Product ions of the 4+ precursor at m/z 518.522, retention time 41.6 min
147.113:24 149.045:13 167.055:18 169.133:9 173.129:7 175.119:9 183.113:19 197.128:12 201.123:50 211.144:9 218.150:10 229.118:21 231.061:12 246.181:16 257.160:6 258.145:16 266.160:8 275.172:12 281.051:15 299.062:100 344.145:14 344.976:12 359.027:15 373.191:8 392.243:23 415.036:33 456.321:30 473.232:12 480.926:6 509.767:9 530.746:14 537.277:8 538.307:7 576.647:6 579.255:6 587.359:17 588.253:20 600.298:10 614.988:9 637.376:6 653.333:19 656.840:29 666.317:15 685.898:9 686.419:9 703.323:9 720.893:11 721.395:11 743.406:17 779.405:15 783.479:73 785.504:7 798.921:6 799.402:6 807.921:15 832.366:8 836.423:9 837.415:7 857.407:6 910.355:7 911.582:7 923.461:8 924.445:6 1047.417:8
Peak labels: {"y1": 147.113, "a2": 201.123, "b2": 229.118, "y2": 246.181, "b3": 344.145, "y7++": 392.243, "y4": 456.321, "int PVMPL": 538.307, "y15+++": 576.647, "y5": 587.359, "y16+++": 614.988, "int PVMPLV": 637.376, "y17+++": 653.333, "y13++": 743.406, "y7": 783.479, "y14-H2O++": 798.921, "y14++": 807.921, "y8": 911.582}
Best candidate: LDDLEDHNAHKPVMPLVK, probability 0.99
Mods: none; Calculated monoisotopic mass: 2070.0568 Da; Share of listed intensity explained: 37%; Cleavages seen: 11 of 17; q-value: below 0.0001
Likely co-fragmented peptide: SGIIETNFR, charge 2, m/z 518.77; its peaks: y1 175.119, b3 258.145, y4 537.277, y5 666.317, y6 779.405

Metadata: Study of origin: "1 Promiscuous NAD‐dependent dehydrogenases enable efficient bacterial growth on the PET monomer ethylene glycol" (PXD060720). Sample source (organism): Paracoccus denitrificans SD1. Recorded for this sample: material: cells. The proteins were cleaved with trypsin. Mass spectrometer Orbitrap Exploris 480, fragmentation HCD.